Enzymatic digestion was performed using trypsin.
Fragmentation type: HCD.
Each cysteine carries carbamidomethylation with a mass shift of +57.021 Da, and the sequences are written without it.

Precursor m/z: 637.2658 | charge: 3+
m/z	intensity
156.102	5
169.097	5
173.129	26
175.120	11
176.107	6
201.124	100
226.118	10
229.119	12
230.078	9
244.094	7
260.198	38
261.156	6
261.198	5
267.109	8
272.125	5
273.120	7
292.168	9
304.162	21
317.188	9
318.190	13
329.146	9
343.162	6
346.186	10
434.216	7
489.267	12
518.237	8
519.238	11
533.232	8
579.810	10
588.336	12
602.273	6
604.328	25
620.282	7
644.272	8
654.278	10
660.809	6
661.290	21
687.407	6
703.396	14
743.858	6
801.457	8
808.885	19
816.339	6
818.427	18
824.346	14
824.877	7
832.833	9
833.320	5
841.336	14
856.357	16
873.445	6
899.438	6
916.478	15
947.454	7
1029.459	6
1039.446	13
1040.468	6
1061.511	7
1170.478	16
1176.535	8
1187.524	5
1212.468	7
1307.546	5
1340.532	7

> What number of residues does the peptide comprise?
A total of 15 residues.

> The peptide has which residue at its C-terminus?
Arginine, R.

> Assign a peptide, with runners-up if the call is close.
* DINMEHMNTYQNDER (0.99)

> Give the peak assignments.
175.120	y1
304.162	y2
533.232	y4
661.290	y5
824.346	y6
1039.446	y8
1170.478	y9
1307.546	y10
654.278	y10^2+
841.336	y13^2+
229.119	b2
343.162	b3
832.833	y13-NH3^2+
201.124	a2
Probable co-eluting peptide: YKDDLDNKDNVVNDIK (3+), giving y2 260.198, b2 292.168, y4 489.267, y5 588.336, y6 687.407, y8 916.478